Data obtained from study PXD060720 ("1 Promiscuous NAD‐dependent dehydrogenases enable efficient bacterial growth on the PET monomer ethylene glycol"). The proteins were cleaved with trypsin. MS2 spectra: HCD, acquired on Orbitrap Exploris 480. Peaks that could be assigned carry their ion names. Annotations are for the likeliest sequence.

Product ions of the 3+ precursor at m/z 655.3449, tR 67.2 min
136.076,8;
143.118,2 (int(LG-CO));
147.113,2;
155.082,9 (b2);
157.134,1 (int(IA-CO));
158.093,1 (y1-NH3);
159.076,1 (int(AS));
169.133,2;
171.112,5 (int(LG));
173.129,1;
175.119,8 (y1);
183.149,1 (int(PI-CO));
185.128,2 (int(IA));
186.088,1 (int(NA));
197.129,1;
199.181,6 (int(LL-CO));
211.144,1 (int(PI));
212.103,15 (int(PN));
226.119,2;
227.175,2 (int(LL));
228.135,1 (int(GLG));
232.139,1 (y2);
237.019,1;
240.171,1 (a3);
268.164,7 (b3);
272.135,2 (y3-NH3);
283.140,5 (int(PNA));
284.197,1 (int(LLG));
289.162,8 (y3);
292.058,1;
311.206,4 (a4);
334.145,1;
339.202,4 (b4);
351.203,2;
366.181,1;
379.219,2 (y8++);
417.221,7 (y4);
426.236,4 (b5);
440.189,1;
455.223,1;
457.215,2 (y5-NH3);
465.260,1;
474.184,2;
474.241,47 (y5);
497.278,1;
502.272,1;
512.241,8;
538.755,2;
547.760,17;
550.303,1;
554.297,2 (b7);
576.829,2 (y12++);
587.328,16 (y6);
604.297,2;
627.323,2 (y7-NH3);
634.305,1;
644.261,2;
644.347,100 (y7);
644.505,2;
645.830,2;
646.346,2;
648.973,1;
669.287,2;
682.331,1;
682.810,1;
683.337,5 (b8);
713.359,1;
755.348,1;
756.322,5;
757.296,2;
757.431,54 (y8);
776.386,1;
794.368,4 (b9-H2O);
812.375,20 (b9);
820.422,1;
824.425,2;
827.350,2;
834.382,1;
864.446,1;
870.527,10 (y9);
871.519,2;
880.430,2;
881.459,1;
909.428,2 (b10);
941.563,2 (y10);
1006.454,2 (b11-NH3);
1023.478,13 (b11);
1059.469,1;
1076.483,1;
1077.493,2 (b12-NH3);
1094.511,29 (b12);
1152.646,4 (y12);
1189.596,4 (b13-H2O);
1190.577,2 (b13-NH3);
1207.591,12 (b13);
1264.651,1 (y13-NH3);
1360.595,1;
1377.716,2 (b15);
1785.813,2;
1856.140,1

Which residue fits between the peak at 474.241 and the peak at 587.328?
Gap of 113.087 observed, consistent with residue mass 113.084 for leucine or isoleucine (L/I).

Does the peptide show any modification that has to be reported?
No, none.

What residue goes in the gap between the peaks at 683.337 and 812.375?
Gap of 129.038 observed, consistent with residue mass 129.043 for glutamate (E).

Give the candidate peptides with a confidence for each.
GPIASGAEEPNALLGLGQGGR
Estimated probability: 0.99

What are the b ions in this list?
b2, b3, b4, b5, b7, b8, b9, b10, b11, b12, b13 and b15.